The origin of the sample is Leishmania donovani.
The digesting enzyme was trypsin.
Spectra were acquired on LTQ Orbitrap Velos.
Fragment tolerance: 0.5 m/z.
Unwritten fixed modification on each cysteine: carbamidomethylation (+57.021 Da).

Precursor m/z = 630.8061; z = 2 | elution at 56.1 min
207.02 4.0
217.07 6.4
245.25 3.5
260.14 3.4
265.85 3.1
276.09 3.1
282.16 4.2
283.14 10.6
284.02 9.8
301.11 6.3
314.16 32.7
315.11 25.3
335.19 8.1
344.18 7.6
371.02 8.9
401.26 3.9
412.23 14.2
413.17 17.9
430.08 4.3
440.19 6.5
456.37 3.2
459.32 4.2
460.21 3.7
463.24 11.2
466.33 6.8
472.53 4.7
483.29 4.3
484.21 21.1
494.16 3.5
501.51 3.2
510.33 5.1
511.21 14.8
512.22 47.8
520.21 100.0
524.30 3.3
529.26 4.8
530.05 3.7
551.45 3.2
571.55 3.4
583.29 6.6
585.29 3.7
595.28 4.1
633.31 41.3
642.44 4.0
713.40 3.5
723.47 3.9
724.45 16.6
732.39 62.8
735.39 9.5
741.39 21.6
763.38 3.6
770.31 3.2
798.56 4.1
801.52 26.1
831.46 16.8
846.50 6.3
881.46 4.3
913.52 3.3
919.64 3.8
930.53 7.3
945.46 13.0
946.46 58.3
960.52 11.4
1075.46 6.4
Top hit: QGDEVVIGQCR
P(correct): 99%
Competing matches: -
Precursor error: +3.8 ppm | Bonds covered: 8 of 10 | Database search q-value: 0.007 | Residues the ladder does not order: Q1-G2, C10-R11
Peak annotations: y2 335.19 | y3 463.24 | y4 520.21 | y5 633.31 | y6 732.39 | y7 831.46 | y8 960.52 | y9 1075.46 | b3 301.11 | b4 430.08 | b5 529.26 | b7 741.39 | b3-H2O 283.14 | b4-H2O 412.23 | b4-NH3 413.17 | b5-H2O 511.21 | b5-NH3 512.22 | b7-H2O 723.47 | b7-NH3 724.45 | a7 713.40